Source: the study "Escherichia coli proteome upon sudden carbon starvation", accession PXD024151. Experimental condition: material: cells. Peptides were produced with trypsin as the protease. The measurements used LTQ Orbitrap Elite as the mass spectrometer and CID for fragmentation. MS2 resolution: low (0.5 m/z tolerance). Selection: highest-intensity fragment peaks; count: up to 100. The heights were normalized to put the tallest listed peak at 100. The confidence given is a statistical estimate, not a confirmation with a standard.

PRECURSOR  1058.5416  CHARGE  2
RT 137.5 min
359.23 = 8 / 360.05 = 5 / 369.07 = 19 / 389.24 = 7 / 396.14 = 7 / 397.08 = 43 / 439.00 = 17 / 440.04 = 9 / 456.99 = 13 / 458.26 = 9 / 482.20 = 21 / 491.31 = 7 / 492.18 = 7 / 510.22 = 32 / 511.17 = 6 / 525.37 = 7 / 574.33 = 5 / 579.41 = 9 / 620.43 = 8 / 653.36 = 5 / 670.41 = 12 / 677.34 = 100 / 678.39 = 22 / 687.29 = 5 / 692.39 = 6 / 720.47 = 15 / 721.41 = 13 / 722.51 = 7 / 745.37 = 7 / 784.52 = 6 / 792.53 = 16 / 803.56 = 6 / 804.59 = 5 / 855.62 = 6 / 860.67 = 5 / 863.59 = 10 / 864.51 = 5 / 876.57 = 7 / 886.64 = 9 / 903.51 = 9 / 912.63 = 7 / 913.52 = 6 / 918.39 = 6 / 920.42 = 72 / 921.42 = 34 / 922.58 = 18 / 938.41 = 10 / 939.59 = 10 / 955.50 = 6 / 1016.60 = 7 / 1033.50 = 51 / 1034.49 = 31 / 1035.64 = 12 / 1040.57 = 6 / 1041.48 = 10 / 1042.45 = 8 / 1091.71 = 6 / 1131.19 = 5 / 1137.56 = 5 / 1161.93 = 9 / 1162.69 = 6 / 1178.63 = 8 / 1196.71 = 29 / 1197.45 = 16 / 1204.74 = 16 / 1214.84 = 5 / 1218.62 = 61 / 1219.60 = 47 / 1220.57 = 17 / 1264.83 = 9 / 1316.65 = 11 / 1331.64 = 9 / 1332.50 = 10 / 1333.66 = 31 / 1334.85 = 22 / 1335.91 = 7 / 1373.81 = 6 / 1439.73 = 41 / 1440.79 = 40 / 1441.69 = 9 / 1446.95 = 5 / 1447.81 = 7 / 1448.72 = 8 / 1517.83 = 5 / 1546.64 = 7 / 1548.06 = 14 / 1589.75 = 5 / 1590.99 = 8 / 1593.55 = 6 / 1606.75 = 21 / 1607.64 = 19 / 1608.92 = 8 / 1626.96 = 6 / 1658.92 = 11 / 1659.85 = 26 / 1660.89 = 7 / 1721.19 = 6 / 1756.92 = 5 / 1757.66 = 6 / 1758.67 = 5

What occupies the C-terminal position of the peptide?
Arginine, i.e. R.

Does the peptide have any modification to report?
Yes, it is modified: cyclisation to pyroglutamate on the N-terminus and carbamidomethylation on C6.

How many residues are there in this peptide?
Its length is 20 residues.

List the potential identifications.
[Gln->pyro-Glu]-QGDLIC[Carbamidomethyl]LDGKLGADGNALFR - 0.90

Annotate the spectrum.
620.43 is y5; 677.34 is y6; 792.53 is y7; 863.59 is y8; 920.42 is y9; 1033.50 is y10; 1218.62 is y12; 1333.66 is y13; 1606.75 is y15; 397.08 is b4; 510.22 is b5; 670.41 is b6; 955.50 is b9; 1196.71 is b11; 1439.73 is b14; 720.47 is b14++; 1316.65 is y13-NH3; 1589.75 is y15-NH3; 653.36 is b6-NH3; 938.41 is b9-NH3; 1178.63 is b11-H2O; 369.07 is a4; 482.20 is a5; 511.17 is b5 isotope; 678.39 is y6 isotope; 864.51 is y8 isotope; 921.42 is y9 isotope; 1034.49 is y10 isotope; 1219.60 is y12 isotope; 1334.85 is y13 isotope; 1440.79 is b14 isotope; 1607.64 is y15 isotope

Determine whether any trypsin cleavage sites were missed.
Cleavage did not occur after K10; the total is 1.

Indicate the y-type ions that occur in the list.
y5, y6, y7, y8, y9, y10, y12, y13 and y15.

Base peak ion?
Peak m/z 677.34 -> y6: the last 6 residues (GNALFR), charge 1+.

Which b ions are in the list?
b4, b5, b6, b9, b11 and b14.